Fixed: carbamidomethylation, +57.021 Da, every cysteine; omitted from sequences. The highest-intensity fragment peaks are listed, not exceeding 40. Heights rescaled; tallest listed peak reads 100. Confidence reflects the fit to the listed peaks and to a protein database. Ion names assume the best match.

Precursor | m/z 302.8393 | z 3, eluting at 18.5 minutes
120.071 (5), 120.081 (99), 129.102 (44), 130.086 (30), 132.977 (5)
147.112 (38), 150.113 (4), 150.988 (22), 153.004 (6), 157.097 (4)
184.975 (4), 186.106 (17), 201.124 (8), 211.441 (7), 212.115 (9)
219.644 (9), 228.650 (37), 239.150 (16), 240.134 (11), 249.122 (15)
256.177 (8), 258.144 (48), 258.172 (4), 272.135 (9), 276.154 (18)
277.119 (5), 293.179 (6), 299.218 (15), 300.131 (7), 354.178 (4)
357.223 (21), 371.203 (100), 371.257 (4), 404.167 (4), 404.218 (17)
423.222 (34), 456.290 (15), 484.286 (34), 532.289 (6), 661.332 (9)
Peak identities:
- 147.112: y1
- 276.154: y2
- 423.222: y3
- 212.115: y3(2+)
- 404.218: y6(2+)
- 256.177: b2
- 371.203: b3
- 186.106: b3(2+)
- 484.286: b4
- 129.102: y1-H2O
- 130.086: y1-NH3
- 258.144: y2-H2O
- 239.150: b2-NH3
- 120.081: b2-NH3(2+)
- 354.178: b3-NH3
- 456.290: a4
- 249.122: int. FE-CO
- 272.135: int. RD
- 277.119: int. FE
- 532.289: int. RDLF
First choice: VRDLFEK
Probability correct: 0.99
PTMs: none
Chemical formula: C41H67N11O12
Backbone bonds with an ion: 6 of 6
Measured neutral mass: 905.496 Da
Residues the ladder does not order: none

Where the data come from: Source organism: Arabidopsis thaliana. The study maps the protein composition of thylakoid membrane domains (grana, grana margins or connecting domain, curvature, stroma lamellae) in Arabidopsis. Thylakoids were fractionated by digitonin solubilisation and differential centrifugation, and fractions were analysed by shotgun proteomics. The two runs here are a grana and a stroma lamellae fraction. Sample details: strain: Col-0; genotype: wild type; material: thylakoid stroma lamellae fraction. Protein cleavage by trypsin. The mass spectrometer used was Q Exactive, with HCD as the fragmentation method.